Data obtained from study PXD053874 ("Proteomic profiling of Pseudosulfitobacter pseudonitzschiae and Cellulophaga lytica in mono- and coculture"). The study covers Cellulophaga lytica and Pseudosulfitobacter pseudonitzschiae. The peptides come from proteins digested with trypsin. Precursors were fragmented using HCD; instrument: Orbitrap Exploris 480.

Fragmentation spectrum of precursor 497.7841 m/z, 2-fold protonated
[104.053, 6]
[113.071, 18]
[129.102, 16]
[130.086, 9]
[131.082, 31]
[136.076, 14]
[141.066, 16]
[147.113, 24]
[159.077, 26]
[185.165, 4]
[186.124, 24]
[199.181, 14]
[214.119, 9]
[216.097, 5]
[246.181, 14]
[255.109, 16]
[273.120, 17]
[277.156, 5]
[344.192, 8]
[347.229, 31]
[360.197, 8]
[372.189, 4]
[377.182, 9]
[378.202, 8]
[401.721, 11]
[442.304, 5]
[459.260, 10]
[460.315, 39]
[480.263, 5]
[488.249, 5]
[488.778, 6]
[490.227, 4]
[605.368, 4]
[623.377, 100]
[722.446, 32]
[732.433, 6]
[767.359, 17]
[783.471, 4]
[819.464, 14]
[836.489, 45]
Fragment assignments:
147.113,y1
246.181,y2
347.229,y3
460.315,y4
623.377,y5
722.446,y6
836.489,y7
159.077,b2
273.120,b3
372.189,b4
129.102,y1-H2O
130.086,y1-NH3
442.304,y4-H2O
605.368,y5-H2O
819.464,y7-NH3
141.066,b2-H2O
255.109,b3-H2O
131.082,a2
344.192,a4
488.778,precursor-H2O++
186.124,internal NV-CO
214.119,internal NV
216.097,internal TN
277.156,internal YL
377.182,internal NVY
378.202,internal YLT
136.076,immonium Y
Putative peptide: GTNVYLTVK - almost certain
Modified residues: none; Elemental formula: C45H75N11O14; Monoisotopic mass: 993.5495 Da; Intensity explained: 83%; Backbone bonds with an ion: 7 of 8; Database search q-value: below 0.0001; Residues the ladder does not order: G1-T2